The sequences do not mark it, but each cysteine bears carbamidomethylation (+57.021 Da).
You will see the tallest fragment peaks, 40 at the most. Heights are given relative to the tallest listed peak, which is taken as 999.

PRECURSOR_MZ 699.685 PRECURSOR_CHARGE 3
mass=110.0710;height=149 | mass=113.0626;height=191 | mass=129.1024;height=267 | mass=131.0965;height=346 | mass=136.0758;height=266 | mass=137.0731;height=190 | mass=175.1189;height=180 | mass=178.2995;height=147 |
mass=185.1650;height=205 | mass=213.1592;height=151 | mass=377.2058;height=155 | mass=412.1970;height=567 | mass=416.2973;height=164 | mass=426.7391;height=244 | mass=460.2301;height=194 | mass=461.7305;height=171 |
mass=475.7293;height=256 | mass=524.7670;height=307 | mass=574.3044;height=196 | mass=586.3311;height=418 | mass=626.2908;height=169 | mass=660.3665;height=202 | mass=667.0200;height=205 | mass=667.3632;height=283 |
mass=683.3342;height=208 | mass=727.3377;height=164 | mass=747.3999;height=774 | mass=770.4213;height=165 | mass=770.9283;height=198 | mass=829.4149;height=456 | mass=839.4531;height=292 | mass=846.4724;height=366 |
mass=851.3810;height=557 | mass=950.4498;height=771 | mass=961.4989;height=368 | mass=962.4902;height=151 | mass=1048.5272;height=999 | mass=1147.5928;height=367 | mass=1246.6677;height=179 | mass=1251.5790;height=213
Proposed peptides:
  YARS[Phospho]PPVVVSDVSEDKLR [high]
Modifications: phosphorylation on S4; Chemical formula: C88H146N25O32P; Calculated mass: 2096.0303 Da; Intensity explained: 67%; Cleavages seen: 10 of 17; Protein: E3 ubiquitin ligase PQT3-like (At5g47430, B9DFV2); Location: 863-880; Species: Arabidopsis thaliana; Observed mass: 2096.033 Da; Stretches of unproven order: Y1-S4, P5-V7, E14-D15, K16-L17
Fragment assignments:
mass=110.0710;height=149 "none" | mass=113.0626;height=191 "none" | mass=129.1024;height=267 "none" | mass=131.0965;height=346 "none" | mass=136.0758;height=266 "Imm-Y" | mass=137.0731;height=190 "none" | mass=175.1189;height=180 "y1" | mass=178.2995;height=147 "none" |
mass=185.1650;height=205 "none" | mass=213.1592;height=151 "none" | mass=377.2058;height=155 "b7-H3PO4^2" | mass=412.1970;height=567 "none" | mass=416.2973;height=164 "y3" | mass=426.7391;height=244 "b8-H3PO4^2" | mass=460.2301;height=194 "b4-H3PO4" | mass=461.7305;height=171 "none" |
mass=475.7293;height=256 "b8^2" | mass=524.7670;height=307 "y9^2" | mass=574.3044;height=196 "y10^2" | mass=586.3311;height=418 "none" | mass=626.2908;height=169 "b11^2" | mass=660.3665;height=202 "y5" | mass=667.0200;height=205 "precursor-H3PO4^3" | mass=667.3632;height=283 "precursor-H3PO4^3+i" |
mass=683.3342;height=208 "none" | mass=727.3377;height=164 "none" | mass=747.3999;height=774 "y6" | mass=770.4213;height=165 "y14^2" | mass=770.9283;height=198 "y14^2+i" | mass=829.4149;height=456 "none" | mass=839.4531;height=292 "none" | mass=846.4724;height=366 "y7" |
mass=851.3810;height=557 "b7" | mass=950.4498;height=771 "b8" | mass=961.4989;height=368 "y8" | mass=962.4902;height=151 "y8+i" | mass=1048.5272;height=999 "y9" | mass=1147.5928;height=367 "y10" | mass=1246.6677;height=179 "y11" | mass=1251.5790;height=213 "b11"

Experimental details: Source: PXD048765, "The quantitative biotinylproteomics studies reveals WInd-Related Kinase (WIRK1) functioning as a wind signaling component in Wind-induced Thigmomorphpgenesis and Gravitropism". Sample: Arabidopsis thaliana. Recorded for this sample: material: aerial parts; treatment: wind 4 m/s for 5 min; genotype: MKK1-TurboID transgenic. The instrument in this experiment was Orbitrap Fusion Lumos.